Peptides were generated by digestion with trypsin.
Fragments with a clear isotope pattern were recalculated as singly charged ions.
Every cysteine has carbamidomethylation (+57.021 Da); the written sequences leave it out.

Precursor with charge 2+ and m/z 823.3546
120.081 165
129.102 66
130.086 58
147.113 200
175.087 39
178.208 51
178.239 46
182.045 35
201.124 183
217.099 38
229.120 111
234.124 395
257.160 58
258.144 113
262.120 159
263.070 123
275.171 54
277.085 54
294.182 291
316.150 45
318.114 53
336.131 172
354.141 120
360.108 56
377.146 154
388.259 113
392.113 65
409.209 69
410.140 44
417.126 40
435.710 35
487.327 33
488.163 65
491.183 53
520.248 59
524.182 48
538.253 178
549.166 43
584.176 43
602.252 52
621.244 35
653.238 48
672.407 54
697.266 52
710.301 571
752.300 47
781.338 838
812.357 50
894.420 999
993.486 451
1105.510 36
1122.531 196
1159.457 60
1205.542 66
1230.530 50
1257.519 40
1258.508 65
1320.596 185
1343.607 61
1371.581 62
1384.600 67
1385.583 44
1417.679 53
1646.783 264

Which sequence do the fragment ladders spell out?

The precursor at m/z 823.3546 with charge 2+ has a neutral mass of 1644.695 Da.

y series | from C-terminus | start H2O + H+ (19.018):
y1 147.113: +128.095 = K
y2 294.182: +147.069 = F
y3 409.209: +115.027 = D
y4 538.253: +129.044 = E
y6 710.301: +172.048 = possibly D + G
y7 781.338: +71.037 = A
y8 894.420: +113.082 = L/I
y9 993.486: +99.066 = V
y10 1122.531: +129.045 = E
y12 1384.600: +262.069 = possibly D + M(+15.99), or M + M
What is left from the last y ion to MH+: 261.10 = possibly F + N

From a start of one proton (1.007), the b ions read from the N-terminal end:
b2 262.120: +261.113 = possibly F + N
b3 377.146: +115.026 = D
b4 524.182: +147.036 = M(+15.99)
b6 752.300: +228.118 = possibly D + L/I, or E + V

These singly charged ions give only part of the sequence: <gap 261.113>DM(ox)EVLA<gap 172.048>EDFK. Each L may be isoleucine.

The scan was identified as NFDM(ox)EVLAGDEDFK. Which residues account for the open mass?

The gap of 261.113 is NF, calculated 261.111.
The gap of 172.048 is GD, calculated 172.048.
Its calculated mass is 1644.698 Da, and the precursor gives 1644.695.

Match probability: 0.99
Explained peaks:
120.081,F immonium
129.102,y1-H2O
130.086,y1-NH3
147.113,y1
201.124,int(EV-CO)
229.120,int(EV)
234.124,a2
262.120,b2
263.070,int(DM(ox))
277.085,int(M(ox)E)
294.182,y2
377.146,b3
392.113,int(DM(ox)E)
409.209,y3
410.140,int(FDM(ox))
417.126,int(GDED)
491.183,int(DM(ox)EV)
524.182,b4
538.253,y4
710.301,y6
752.300,b6
781.338,y7
894.420,y8
993.486,y9
1105.510,y10-NH3
1122.531,y10
1320.596,y12-CH4SO
1384.600,y12